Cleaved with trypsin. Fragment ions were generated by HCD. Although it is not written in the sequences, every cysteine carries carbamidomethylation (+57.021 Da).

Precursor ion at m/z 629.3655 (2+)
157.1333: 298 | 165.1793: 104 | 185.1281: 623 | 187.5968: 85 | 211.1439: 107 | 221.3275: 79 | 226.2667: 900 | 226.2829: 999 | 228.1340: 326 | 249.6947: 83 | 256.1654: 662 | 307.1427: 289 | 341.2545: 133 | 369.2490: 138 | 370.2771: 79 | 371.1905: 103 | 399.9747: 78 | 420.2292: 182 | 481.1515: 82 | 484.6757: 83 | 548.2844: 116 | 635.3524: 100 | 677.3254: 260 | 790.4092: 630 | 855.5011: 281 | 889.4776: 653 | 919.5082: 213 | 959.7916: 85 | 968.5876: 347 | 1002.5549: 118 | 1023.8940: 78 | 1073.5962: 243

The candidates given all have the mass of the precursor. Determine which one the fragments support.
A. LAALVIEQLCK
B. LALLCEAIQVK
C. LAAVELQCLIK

Option A, LAALVIEQLCK. Ion types: b and y; matched: 11 for A, 2 for B and 4 for C.

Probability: 99%
Matched peaks: {"256.1654": "b3", "889.4776": "y7", "790.4092": "y6", "185.1281": "b2", "157.1333": "a2", "307.1427": "y2", "677.3254": "y5", "1073.5962": "y9", "420.2292": "y3", "369.2490": "b4", "341.2545": "a4", "1002.5549": "y8", "548.2844": "y4", "371.1905": "int IEQ"}